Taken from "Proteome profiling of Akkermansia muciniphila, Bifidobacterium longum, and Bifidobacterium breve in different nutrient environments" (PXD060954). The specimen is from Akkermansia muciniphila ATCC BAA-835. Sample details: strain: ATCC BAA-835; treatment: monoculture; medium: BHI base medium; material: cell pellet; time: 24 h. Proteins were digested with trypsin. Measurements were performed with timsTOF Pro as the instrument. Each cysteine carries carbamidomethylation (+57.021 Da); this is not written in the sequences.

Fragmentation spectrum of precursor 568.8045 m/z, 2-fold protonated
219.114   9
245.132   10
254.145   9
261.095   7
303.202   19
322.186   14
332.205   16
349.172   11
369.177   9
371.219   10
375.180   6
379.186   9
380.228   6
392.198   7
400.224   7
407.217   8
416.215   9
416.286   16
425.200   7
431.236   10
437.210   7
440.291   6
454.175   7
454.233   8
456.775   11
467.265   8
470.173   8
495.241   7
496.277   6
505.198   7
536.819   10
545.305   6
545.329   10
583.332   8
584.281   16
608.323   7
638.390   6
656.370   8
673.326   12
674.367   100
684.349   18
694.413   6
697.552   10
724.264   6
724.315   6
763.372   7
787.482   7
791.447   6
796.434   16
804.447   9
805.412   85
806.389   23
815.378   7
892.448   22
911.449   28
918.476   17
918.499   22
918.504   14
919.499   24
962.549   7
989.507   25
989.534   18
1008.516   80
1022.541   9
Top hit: FALMEELGVK
Reliability: 99%
Modifications: none
Molecular formula: C52H85N11O15S
Calculated monoisotopic mass: 1135.5947 Da
Matched intensity: 33%
Backbone bonds with an ion: 7 of 9
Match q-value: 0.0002
Residues whose order the peaks leave open: G8-K10
Annotated peaks: b2 (219.114) | y3 (303.202) | y4 (416.286) | y5 (545.329) | y6-H2O (656.370) | y6 (674.367) | y7 (805.412) | y8 (918.499) | y8 isotope (919.499) | y9 (989.534)